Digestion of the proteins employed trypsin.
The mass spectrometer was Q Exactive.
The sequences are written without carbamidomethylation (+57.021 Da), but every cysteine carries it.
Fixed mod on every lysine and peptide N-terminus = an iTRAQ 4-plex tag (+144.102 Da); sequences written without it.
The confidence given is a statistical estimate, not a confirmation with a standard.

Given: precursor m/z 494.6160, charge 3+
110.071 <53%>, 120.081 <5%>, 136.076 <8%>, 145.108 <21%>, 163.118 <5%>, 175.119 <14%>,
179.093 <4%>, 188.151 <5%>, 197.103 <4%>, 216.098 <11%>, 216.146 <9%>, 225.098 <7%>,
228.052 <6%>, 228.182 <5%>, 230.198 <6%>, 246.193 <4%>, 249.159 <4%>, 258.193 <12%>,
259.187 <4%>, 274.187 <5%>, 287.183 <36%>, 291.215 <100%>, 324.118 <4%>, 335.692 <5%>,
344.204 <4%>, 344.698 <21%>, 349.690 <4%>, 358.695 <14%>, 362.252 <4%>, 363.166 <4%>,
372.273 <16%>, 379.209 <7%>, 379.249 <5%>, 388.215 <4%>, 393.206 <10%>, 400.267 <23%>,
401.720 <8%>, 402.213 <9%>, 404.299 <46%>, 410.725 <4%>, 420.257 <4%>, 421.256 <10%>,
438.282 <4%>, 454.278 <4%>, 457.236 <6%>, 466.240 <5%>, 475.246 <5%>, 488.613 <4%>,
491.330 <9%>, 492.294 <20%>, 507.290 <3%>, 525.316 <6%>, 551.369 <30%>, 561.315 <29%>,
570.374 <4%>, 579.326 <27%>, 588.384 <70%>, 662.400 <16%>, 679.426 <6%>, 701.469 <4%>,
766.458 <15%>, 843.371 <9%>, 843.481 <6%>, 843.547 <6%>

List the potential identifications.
{"LYASHSQFIK": 0.99}

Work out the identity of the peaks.
ion	m/z
immonium H	110.07
immonium F	120.08
immonium Y	136.08
tag ion	145.11
internal-SH-CO	197.10
internal-SQ	216.10
internal-SH	225.10
a(1)	230.20
b(1)	258.19
y(1)-NH3	274.19
y(1)	291.22
b(5)-H2O²⁺	349.69
b(5)²⁺	358.70
internal-SQF	363.17
b(6)-H2O²⁺	393.21
b(6)²⁺	402.21
y(2)	404.30
b(2)	421.26
b(7)-H2O²⁺	457.24
b(7)²⁺	466.24
prec-H2O³⁺	488.61
b(3)	492.29
y(3)	551.37
b(4)-H2O	561.32
b(4)	579.33
y(4)-NH3	662.40
y(4)	679.43
y(5)	766.46

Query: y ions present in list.
y1, y2, y3, y4 and y5.

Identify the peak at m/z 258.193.
m/z 258.193: b(1), the first residue (L), charge 1+.

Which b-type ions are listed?
b1, b2, b3, b4, b5, b6 and b7.